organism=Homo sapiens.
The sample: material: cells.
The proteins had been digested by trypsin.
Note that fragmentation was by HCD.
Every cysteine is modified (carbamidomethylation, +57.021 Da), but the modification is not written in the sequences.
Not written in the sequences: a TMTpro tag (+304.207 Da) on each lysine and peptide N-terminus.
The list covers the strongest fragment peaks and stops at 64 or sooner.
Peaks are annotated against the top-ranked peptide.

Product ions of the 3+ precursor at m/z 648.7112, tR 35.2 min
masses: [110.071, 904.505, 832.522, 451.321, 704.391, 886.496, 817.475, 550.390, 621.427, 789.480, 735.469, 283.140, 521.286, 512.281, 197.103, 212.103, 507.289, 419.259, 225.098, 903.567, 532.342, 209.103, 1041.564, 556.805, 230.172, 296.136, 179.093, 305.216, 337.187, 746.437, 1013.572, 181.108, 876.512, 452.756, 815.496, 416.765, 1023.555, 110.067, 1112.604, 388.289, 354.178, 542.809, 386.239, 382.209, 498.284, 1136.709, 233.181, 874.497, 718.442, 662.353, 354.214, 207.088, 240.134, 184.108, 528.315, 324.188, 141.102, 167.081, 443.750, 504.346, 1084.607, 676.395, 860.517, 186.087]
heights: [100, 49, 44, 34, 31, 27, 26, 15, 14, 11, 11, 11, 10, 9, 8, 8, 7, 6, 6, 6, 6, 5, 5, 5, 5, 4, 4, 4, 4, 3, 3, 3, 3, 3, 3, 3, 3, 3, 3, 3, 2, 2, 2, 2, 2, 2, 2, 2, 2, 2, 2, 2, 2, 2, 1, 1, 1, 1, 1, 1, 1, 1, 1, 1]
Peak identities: 110.071 = imm(H) | 904.505 = b6 | 832.522 = y5 | 451.321 = y1 | 704.391 = b4 | 886.496 = b6-H2O | 817.475 = b5 | 550.390 = y2 | 621.427 = y3 | 789.480 = a5 | 735.469 = y4 | 283.140 = internal APN | 521.286 = b7^2 | 512.281 = b7-H2O^2 | 197.103 = internal SH-CO | 212.103 = internal PN | 419.259 = b1 | 225.098 = internal SH | 903.567 = y6 | 532.342 = b2 | 209.103 = internal HA | 1041.564 = b7 | 556.805 = b8^2 | 296.136 = internal SHA | 305.216 = intact tag | 1013.572 = a7 | 181.108 = internal HA-CO | 876.512 = a6 | 815.496 = y5-NH3 | 416.765 = y5^2 | 1023.555 = b7-H2O | 1112.604 = b8 | 354.178 = internal APNA | 382.209 = internal PNAV | 718.442 = y4-NH3 | 662.353 = b10^2 | 207.088 = internal SH-H2O | 184.108 = internal PN-CO | 504.346 = a2 | 1084.607 = a8 | 676.395 = a4 | 186.087 = internal NA
Candidate: NLDGISHAPNAVK - 99%
PTMs: only the fixed ones
Formula: C73[13C]14H144N20[15N]4O25
Theoretical neutral mass: 1943.1086 Da
Precursor mass error: +1.7 ppm
Protein match: Gamma-glutamyl hydrolase (GGH, Q92820)
Location: 254-266
Protein's organism: Homo sapiens
Residues whose order the peaks leave open: D3-G4